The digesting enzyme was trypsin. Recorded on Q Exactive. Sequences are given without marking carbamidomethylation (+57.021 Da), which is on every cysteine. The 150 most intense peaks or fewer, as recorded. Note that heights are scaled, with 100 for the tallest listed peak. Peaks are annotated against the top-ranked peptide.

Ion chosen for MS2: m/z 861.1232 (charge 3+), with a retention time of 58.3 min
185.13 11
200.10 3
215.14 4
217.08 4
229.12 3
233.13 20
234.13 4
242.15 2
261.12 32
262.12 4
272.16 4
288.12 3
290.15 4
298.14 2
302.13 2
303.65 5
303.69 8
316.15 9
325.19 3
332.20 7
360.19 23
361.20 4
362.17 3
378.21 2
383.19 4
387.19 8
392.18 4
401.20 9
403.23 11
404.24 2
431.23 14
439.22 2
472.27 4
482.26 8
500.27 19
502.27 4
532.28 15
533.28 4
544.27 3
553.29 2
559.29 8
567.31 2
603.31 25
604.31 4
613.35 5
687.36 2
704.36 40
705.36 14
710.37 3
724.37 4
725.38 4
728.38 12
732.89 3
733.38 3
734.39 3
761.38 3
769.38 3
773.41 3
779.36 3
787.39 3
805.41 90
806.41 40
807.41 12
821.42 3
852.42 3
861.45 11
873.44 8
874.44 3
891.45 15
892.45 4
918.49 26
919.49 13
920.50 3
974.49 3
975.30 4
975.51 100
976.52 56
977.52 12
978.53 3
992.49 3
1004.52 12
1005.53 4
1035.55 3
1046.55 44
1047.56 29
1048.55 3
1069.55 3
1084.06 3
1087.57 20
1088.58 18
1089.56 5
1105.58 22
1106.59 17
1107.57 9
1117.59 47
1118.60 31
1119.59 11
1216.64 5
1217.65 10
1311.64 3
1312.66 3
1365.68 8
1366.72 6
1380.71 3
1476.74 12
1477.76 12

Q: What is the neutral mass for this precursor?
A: It comes to 2580.348 Da, via (m/z − 1.00728) × 3.

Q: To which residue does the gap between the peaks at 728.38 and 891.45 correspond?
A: They sit 163.07 apart, and that matches tyrosine (Y) (residue mass 163.06).

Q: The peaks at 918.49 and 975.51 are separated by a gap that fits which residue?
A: The two peaks differ by 57.02; this matches glycine (G), residue mass 57.02.

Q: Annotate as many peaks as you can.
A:
m/z 185.13: b2
m/z 200.10: AAG internal
m/z 215.14: LT internal
m/z 217.08: SE internal
m/z 229.12: EV internal
m/z 233.13: PY-CO internal
m/z 234.13: PY-CO internal isotope
m/z 242.15: VAA internal
m/z 261.12: PY internal
m/z 262.12: PY internal isotope
m/z 272.16: b3
m/z 288.12: ASE internal
m/z 290.15: y2
m/z 298.14: SEV-H2O internal
m/z 316.15: SEV internal
m/z 360.19: PYV internal
m/z 361.20: PYV internal isotope
m/z 378.21: YLT internal
m/z 383.19: b4-H2O
m/z 387.19: ASEV internal
m/z 392.18: LDY internal
m/z 401.20: b4
m/z 403.23: y3
m/z 404.24: y3 isotope
m/z 431.23: PYVA internal
m/z 482.26: b5-H2O
m/z 500.27: b5
m/z 532.28: y4
m/z 533.28: y4 isotope
m/z 559.29: y11 2+
m/z 603.31: y5
m/z 604.31: y5 isotope
m/z 613.35: b6
m/z 704.36: y6
m/z 705.36: y6 isotope
m/z 710.37: b7-H2O
m/z 728.38: b7
m/z 787.39: y7-H2O
m/z 805.41: y7
m/z 806.41: y7 isotope
m/z 807.41: y7 2nd isotope
m/z 873.44: b8-H2O
m/z 874.44: b8-H2O isotope
m/z 891.45: b8
m/z 892.45: b8 isotope
m/z 918.49: y8
m/z 919.49: y8 isotope
m/z 920.50: y8 2nd isotope
m/z 975.51: y9
m/z 976.52: y9 isotope
m/z 977.52: y9 2nd isotope
m/z 1004.52: b9
m/z 1005.53: b9 isotope
m/z 1046.55: y10
m/z 1047.56: y10 isotope
m/z 1048.55: y10 2nd isotope
m/z 1087.57: b10-H2O
m/z 1105.58: b10
m/z 1106.59: b10 isotope
m/z 1117.59: y11
m/z 1118.60: y11 isotope
m/z 1216.64: y12
m/z 1365.68: b12

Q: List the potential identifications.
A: LASEVLDYLTPYVAAGITTAELDR (near certain, 99%)

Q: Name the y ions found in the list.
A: y2, y3, y4, y5, y6, y7, y8, y9, y10, y11 and y12.

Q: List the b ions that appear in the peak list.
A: b2, b3, b4, b5, b6, b7, b8, b9, b10 and b12.

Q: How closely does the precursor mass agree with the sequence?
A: The m/z calculates to 861.1180, so the error is +6.0 ppm.